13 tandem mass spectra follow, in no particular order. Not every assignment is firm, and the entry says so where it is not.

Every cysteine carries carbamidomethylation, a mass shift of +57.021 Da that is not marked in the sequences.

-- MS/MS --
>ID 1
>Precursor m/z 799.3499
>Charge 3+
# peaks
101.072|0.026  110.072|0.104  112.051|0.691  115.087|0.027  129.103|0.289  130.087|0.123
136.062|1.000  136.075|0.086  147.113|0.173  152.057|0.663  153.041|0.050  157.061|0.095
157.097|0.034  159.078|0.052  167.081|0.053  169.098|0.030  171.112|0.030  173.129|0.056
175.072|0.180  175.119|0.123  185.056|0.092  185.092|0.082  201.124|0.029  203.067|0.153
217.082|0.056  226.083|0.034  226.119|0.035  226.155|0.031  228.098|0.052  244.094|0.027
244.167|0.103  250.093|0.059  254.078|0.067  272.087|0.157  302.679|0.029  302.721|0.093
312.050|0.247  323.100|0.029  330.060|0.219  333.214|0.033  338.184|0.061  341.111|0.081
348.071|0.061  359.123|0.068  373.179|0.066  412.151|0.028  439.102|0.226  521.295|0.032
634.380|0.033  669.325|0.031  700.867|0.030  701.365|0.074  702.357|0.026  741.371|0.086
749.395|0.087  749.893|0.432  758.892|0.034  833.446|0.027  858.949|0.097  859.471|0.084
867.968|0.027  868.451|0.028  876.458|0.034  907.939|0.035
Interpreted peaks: y1 147.113, y3 333.214, y5 521.295, y6 634.380, b2 203.067, y1-18 129.103, y1-17 130.087, b2-18 185.056, b3-18 272.087, b4-18 359.123, a2 175.072
Best hit: DSSSASS[+79.9663]PTRPSES[+79.9663]PKLSTSVK selected as M+1
Posterior probability: 10%
Other candidates: DSS[+79.9663]SASSPTRPSES[+79.9663]PKLSTSVK selected as M+1 (prob. 5%); DSSS[+79.9663]ASSPTRPSES[+79.9663]PKLSTSVK selected as M+1 (prob. 5%); DSSSAS[+79.9663]SPTRPSES[+79.9663]PKLSTSVK selected as M+1 (prob. 5%)
The doubt is over which residue is modified.

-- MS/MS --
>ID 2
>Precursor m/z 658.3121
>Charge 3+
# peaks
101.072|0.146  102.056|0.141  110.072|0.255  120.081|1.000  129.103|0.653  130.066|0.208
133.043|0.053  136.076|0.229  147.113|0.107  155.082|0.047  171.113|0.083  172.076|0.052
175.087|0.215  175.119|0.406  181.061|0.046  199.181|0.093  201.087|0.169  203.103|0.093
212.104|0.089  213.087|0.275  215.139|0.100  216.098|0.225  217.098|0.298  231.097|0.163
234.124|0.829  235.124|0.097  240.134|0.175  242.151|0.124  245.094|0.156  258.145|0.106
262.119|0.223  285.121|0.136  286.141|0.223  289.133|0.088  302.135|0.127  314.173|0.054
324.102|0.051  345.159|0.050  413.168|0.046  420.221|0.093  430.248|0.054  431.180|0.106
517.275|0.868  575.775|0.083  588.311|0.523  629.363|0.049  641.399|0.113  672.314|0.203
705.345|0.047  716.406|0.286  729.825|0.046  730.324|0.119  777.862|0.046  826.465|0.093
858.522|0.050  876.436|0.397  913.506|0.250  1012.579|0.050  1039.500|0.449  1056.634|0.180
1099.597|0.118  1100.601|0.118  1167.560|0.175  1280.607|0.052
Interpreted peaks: y1 175.119, y4 420.221, y5 517.275, y6 588.311, y7 716.406, y8 876.436, y9 1039.500, y10 1167.560, y12^2 705.345, b2 262.119, y10-17^2 575.775, b2-17 245.094, b3-18 345.159, a2 234.124, internal EA 201.087, internal TE-28 203.103, internal TE-18 213.087, internal TE 231.097, internal LQ 242.151, internal PST 286.141, internal CK 289.133, internal TEA 302.135, internal AEL 314.173, internal YC 324.102, internal TEAE 431.180, imm(Q) 101.072, imm(E) 102.056, imm(F) 120.081, imm(C(cam)) 133.043, imm(Y) 136.076
Best hit: NFTEAELQYCKAPSTGR selected as M+1
Posterior probability: 99%
Cleavages seen: 10 of 16; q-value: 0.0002

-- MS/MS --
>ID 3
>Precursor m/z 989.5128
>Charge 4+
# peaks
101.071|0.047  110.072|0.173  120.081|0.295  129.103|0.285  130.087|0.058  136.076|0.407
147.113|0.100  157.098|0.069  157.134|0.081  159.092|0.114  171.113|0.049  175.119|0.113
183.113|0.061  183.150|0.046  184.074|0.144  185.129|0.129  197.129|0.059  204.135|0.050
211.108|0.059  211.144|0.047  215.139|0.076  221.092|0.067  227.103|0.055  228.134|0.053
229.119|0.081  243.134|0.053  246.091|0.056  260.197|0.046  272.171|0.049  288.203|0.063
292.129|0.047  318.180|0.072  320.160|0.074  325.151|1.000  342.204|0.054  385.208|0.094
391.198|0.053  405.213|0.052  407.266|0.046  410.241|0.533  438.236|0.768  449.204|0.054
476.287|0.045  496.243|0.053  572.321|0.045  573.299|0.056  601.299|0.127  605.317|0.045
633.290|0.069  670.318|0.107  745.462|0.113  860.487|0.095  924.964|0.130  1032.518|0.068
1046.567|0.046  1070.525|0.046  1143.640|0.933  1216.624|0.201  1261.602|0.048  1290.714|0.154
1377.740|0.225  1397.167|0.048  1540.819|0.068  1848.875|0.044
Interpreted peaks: y1 147.113, y2 260.197, y3 407.266, y3^2 204.135, y11 1216.624, y17^2 924.964, b2 185.129, b4 405.213, y1-18 129.103, y1-17 130.087, a2 157.134, internal AYG 292.129, internal VAF 318.180, internal YGV 320.160, internal VEI 342.204, internal AYGV 391.198, internal YGVE 449.204, internal PPTAE 496.243, imm(H) 110.072, imm(F) 120.081, imm(Y) 136.076
Best hit: LAYGVEIVAFVSSVGSEHLFPPTAEHPSPSTNPEFLK selected as M+1
Posterior probability: 60%

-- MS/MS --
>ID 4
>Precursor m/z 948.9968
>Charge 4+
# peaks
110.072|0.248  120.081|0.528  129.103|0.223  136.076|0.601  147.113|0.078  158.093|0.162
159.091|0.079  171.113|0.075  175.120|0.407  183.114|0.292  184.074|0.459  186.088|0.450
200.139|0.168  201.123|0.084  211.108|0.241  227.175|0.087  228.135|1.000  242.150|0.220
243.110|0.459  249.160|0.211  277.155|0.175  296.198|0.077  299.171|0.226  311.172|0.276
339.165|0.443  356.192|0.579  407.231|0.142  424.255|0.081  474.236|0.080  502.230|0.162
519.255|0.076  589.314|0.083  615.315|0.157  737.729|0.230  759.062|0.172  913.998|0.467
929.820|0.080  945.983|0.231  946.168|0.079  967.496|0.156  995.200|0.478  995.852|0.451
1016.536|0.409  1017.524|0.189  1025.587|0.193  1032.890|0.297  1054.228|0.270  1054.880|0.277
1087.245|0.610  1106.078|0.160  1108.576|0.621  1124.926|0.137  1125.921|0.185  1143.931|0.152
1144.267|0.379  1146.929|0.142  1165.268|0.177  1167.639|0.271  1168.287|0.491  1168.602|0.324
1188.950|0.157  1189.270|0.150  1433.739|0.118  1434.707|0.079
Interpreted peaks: y1 175.120, y5 589.314, y16^2 945.983, y19^3 759.062, y25^3 967.496, y26^3 1016.536, y27^3 1054.228, y28^3 1108.576, y30^3 1165.268, y31^3 1188.950, b2 228.135, b3 299.171, b4 356.192, y1-17 158.093, b2-17 211.108, b4-17 339.165, b6-17 615.315, a2 200.139, internal GL 171.113, internal SI-18 183.114, internal NA 186.088, internal SI 201.123, internal AGL 242.150, internal NAG 243.110, internal LY-28 249.160, internal LY 277.155, imm(F) 120.081, imm(Y) 136.076
Best hit: INAGLYIFNPSVIDRVELRPTSIEQETFPAM[+15.9949]VR selected as M+1
Posterior probability: 35%
Other candidates: INAGLYIFN[+0.9840]PSVIDRVELRPTSIEQETFPAM[+15.9949]VR (prob. 35%); INAGLYIFNPSVIDRVELRPTSIEQ[+0.9840]ETFPAM[+15.9949]VR (prob. 5%)

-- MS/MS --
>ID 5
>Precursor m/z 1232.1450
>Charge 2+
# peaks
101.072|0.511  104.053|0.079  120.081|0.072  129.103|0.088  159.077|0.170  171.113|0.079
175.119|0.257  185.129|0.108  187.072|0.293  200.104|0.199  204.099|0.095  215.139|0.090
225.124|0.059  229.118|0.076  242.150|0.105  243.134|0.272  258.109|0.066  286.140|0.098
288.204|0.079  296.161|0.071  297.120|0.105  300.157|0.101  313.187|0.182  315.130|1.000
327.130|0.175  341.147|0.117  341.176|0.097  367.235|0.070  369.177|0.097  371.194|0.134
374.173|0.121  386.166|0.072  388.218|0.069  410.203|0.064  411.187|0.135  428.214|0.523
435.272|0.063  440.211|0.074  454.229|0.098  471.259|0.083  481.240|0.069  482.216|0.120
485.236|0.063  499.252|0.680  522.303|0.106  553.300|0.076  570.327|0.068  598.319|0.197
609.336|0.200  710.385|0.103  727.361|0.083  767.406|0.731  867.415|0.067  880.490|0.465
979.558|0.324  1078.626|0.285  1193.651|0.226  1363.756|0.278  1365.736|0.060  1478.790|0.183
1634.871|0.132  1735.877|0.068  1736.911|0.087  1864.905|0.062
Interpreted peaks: y1 175.119, y2 288.204, y3 435.272, y4 522.303, y5 609.336, y6 710.385, y7 767.406, y8 880.490, y9 979.558, y10 1078.626, y11 1193.651, y13 1363.756, y14 1478.790, y16 1634.871, b2 187.072, b3 315.130, b4 428.214, b5 499.252, b6 598.319, b7 727.361, b3-18 297.120, b4-18 410.203, b4-17 411.187, b5-18 481.240, b9-18 867.415, b18-17 1735.877, a2 159.077, a5 471.259, a6 570.327, internal AV 171.113, internal LA 185.129, internal AQ 200.104, internal VE 229.118, internal QL 242.150, internal DGL 286.140, internal AVE 300.157, internal AQL 313.187, imm(Q) 101.072, imm(F) 120.081
Best hit: DAQLAVETGVDGLDVVIGTSSFLR selected as M+1
Posterior probability: 99%
Cleavages seen: 20 of 23; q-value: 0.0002

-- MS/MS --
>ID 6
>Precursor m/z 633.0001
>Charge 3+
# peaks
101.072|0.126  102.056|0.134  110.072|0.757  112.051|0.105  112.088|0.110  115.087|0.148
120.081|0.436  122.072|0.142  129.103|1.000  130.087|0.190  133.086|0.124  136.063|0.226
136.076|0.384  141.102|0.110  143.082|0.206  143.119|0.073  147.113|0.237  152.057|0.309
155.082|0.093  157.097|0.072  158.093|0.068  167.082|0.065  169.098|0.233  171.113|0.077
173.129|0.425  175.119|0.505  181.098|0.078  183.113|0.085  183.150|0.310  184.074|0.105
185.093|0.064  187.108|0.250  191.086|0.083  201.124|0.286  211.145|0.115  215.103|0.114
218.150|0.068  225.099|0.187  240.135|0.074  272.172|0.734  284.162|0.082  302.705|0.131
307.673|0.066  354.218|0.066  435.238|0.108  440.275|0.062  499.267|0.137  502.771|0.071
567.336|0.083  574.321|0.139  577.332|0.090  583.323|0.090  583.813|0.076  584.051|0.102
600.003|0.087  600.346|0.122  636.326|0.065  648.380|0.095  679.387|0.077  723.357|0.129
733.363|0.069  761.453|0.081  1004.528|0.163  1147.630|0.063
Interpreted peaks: y1 175.119, y2 272.172, y1-17 158.093, y5-98 499.267, y6-98 636.326, y7-98 723.357, y10-98 1004.528, y10-98^2 502.771, b2-17 169.098, b7-18 648.380, p-98^3 600.003, imm(H) 110.072, imm(R-17) 112.088
Best hit: KGVNGPIKPALSHSAS[+79.9663]PR selected as M+1
Posterior probability: 55%
Other candidates: KGVNGPIKPALSHS[+79.9663]ASPR selected as M+1 (prob. 25%)
The doubt is over which residue is modified.

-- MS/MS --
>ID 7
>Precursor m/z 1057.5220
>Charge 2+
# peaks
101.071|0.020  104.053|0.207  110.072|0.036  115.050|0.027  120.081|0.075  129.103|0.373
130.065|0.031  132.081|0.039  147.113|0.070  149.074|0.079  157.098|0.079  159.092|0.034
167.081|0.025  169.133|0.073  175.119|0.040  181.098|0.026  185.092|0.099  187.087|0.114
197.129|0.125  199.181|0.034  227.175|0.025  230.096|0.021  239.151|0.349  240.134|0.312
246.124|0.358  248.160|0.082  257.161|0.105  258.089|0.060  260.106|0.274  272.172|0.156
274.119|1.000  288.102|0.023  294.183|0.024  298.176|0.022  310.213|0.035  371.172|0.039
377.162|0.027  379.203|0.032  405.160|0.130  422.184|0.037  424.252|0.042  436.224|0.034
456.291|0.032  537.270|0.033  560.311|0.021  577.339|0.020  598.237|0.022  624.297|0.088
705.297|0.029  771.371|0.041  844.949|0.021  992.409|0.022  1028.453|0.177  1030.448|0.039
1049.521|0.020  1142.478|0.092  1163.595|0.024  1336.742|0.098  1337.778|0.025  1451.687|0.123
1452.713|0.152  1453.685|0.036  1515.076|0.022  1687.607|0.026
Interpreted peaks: y1 147.113, y2 248.160, y3 379.203, y4 436.224, y5 537.270, y6 624.297, y7 771.371, y9 1028.453, y13 1451.687, b2 274.119, b3 405.160, y1-18 129.103, b10-18 1163.595, a2 246.124, a3 377.162, internal PV-28 169.133, internal PV 197.129, internal PC-28 230.096, internal QK 257.161, internal PC 258.089, internal MQ 260.106, internal PVI 310.213, internal PVIN 424.252, imm(Q) 101.071, imm(M) 104.053, imm(F) 120.081, imm(W) 159.092
Best hit: SWMQKPVINPCFSTGMTK selected as M+2
Posterior probability: 90%
Cleavages seen: 11 of 17; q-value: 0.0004

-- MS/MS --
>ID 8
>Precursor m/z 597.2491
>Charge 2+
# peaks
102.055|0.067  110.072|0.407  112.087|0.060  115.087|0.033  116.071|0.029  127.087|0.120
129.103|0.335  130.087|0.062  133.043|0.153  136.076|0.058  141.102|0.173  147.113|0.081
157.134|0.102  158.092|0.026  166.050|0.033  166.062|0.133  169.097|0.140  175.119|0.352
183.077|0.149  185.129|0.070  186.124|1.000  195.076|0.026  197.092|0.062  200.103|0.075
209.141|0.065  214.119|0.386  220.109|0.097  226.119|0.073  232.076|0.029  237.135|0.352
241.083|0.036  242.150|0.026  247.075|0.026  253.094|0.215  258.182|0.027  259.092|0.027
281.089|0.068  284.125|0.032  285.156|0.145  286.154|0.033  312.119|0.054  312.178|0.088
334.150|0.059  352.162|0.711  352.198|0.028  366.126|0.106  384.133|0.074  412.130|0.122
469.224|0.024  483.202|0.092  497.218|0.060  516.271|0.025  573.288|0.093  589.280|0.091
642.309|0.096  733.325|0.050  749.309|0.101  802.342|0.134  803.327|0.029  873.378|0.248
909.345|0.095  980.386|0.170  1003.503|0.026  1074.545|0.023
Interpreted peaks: none
Best hit: none found

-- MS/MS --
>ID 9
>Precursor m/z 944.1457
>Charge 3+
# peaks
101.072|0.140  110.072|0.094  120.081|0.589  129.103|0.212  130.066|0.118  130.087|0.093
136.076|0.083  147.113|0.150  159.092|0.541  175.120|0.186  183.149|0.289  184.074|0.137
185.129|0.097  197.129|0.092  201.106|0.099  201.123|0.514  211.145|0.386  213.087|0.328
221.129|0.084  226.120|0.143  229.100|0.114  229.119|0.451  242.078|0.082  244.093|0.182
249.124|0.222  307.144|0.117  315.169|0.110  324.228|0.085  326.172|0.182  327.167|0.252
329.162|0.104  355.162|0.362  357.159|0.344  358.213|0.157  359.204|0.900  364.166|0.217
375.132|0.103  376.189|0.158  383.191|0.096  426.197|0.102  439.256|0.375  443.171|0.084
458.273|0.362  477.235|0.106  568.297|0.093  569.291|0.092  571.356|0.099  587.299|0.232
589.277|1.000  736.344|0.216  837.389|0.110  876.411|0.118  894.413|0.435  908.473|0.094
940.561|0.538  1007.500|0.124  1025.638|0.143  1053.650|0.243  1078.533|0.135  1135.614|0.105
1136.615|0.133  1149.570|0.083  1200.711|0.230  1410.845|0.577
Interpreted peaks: y1 147.113, y2 307.144, y3 364.166, y5 589.277, y6 736.344, y7 837.389, y8 894.413, y9 1007.500, y10 1078.533, y11 1149.570, b5 587.299, y1-18 129.103, y1-17 130.087, y8-18 876.411, b3-18 327.167, b5-18 569.291, b10-18^2 568.297, internal PLI 324.228, internal WAA 329.162, internal PMQ 357.159, internal PLID 439.256, internal PQGC 443.171, imm(Q) 101.072, imm(F) 120.081, imm(W) 159.092
Best hit: KTDLEPMQPLIDLWAALGTFPQGCK selected as M+1
Posterior probability: 80%
Other candidates: KTDLEPMQ[+0.9840]PLIDLWAALGTFPQGCK (prob. 10%)
Deamidation and a 13C precursor both add about 1 Da.

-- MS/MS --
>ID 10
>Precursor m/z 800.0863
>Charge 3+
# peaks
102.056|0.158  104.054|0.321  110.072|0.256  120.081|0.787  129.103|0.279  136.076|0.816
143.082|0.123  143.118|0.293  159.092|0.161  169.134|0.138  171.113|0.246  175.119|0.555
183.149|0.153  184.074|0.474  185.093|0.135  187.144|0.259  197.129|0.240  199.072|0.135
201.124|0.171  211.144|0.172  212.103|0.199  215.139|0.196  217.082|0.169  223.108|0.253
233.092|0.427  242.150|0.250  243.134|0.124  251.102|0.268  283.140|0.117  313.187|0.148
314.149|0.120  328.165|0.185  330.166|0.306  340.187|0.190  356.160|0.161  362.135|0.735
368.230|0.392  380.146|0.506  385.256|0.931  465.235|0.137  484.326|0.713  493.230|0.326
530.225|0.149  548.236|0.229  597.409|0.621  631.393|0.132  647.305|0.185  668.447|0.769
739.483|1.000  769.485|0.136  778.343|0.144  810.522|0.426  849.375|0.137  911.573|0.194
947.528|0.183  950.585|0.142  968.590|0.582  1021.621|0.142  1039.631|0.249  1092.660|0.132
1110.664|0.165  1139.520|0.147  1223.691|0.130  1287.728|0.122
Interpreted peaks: y1 175.119, y3 385.256, y4 484.326, y5 597.409, y6 668.447, y7 739.483, y8 810.522, y9 911.573, y10 968.590, y11 1039.631, y12 1110.664, b2 251.102, b3 380.146, b4 493.230, b10 1139.520, y3-17 368.230, y10-18 950.585, y11-18 1021.621, y12-18 1092.660, b2-18 233.092, b3-18 362.135, a2 223.108, a4 465.235, internal AA 143.082, internal VP-28 169.134, internal LP-28 183.149, internal PS 185.093, internal VP 197.129, internal SE-18 199.072, internal LP 211.144, internal EL-28 215.139, internal SE 217.082, internal EL 243.134, internal SEL 330.166, internal ELP 340.187, internal PSFSE 548.236, internal PSFSEV 647.305, imm(E) 102.056, imm(M) 104.054, imm(F) 120.081, imm(Y) 136.076
Best hit: YSELPSFSEVM[+15.9949]AAGTAAALVPIR selected as M+2
Posterior probability: 99%
Cleavages seen: 15 of 22; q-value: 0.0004

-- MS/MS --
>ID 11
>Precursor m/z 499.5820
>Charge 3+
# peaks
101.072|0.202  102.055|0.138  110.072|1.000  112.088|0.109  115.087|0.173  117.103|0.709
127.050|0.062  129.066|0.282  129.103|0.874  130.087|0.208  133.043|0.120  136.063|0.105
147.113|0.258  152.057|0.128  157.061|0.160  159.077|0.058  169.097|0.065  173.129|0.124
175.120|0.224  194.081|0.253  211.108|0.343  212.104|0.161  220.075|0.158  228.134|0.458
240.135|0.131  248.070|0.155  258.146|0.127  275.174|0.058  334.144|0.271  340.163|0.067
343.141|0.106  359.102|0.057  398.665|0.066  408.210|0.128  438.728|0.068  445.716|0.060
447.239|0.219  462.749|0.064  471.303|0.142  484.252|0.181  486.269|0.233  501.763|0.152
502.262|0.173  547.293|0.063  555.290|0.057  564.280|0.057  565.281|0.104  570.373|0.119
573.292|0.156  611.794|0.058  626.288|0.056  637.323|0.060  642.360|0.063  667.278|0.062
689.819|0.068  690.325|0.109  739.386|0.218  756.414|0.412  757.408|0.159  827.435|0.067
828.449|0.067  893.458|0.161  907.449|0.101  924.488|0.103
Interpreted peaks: y1 147.113, y4 471.303, y5 570.373, y7 828.449, b5 667.278, b5^2 334.144, b6^2 398.665, b10^2 626.288, y1-18 129.103, y1-17 130.087, imm(E) 102.055, imm(H) 110.072, imm(R-17) 112.088
Best hit: HREEDEEVARPK selected as M+2
Posterior probability: 85%
Cleavages seen: 6 of 11; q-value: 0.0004

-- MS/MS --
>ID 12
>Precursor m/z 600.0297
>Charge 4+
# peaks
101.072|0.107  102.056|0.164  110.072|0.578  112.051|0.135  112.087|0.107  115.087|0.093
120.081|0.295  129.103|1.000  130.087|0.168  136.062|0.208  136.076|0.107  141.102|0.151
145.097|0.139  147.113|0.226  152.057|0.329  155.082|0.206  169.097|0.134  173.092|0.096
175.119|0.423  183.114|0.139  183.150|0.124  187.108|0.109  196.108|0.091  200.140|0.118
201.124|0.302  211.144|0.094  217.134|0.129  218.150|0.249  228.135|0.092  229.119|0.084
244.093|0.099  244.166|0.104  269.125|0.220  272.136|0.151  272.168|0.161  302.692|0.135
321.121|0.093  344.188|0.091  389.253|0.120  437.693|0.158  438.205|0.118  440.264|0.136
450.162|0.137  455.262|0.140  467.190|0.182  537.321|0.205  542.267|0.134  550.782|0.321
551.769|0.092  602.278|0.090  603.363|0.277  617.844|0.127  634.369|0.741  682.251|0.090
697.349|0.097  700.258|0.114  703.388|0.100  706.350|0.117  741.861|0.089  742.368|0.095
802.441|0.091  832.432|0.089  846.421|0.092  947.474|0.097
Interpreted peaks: y1 147.113, y2 218.150, y7 802.441, y12^2 706.350, y13^2 741.861, b6 700.258, y1-18 129.103, y1-17 130.087, y2-18 200.140, y2-17 201.124, y12-18^2 697.349, b6-98 602.278, b6-18 682.251, imm(Q) 101.072, imm(E) 102.056, imm(H) 110.072, y13^2+i 742.368
Best hit: KTTS[+79.9663]DSLTAEDDHLKQQAEAK selected as M+1
Posterior probability: 35%
Other candidates: KT[+79.9663]TSDSLTAEDDHLKQQAEAK selected as M+1 (prob. 20%); KTTSDS[+79.9663]LTAEDDHLKQQAEAK selected as M+1 (prob. 15%); KTT[+79.9663]SDSLTAEDDHLKQQAEAK selected as M+1 (prob. 15%)
The doubt is over which residue is modified.

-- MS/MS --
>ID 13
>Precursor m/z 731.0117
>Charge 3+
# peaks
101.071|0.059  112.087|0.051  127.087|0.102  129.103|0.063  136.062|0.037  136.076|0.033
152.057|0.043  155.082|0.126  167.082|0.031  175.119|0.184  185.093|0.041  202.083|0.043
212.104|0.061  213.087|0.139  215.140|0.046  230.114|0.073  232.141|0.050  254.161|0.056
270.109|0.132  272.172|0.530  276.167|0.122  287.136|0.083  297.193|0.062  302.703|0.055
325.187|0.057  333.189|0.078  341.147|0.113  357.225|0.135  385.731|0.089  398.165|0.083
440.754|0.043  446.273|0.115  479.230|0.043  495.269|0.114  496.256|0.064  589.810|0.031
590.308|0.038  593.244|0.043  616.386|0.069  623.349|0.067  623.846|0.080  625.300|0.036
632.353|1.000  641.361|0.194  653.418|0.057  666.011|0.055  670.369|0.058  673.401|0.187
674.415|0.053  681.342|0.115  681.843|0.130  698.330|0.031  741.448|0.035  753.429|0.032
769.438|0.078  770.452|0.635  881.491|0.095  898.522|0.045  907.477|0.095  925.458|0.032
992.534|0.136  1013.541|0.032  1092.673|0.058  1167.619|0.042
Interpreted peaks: y1 175.119, y2 232.141, y3 333.189, y4 446.273, y7 673.401, y8 770.452, y8^2 385.731, y10 1013.541, y12 1167.619, y8-17 753.429, y9-17 881.491, y9-18^2 440.754, b6-98 496.256, b7-98 625.300, internal PGG 212.104, internal GPD 270.109, internal PGGI 325.187, internal PDQ 341.147, internal GPDQ 398.165, imm(Q) 101.071, imm(R-17) 112.087
Best hit: ANGT[+79.9663]GLESNVGPDQPGGIITGR selected as M+1
Posterior probability: 80%
Other candidates: ANGTGLES[+79.9663]NVGPDQPGGIITGR selected as M+1 (prob. 20%)
The doubt is over which residue is modified.

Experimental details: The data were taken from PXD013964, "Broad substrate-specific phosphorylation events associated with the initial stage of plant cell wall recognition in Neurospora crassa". The sample material stems from Neurospora crassa. The study asks how Neurospora crassa changes protein phosphorylation in the first minutes after sensing plant cell wall-related sugars. Sucrose-grown wild-type mycelium was starved briefly, then shifted for 2 min to D-galacturonic acid plus L-rhamnose, D-glucose, D-xylose, cellobiose or glucomannodextrins, or kept for 1 h without carbon, with 4 biological replicates. Global proteome and IMAC-enriched phosphoproteome were measured label-free. Cleaved with trypsin. MS instrument: Q Exactive.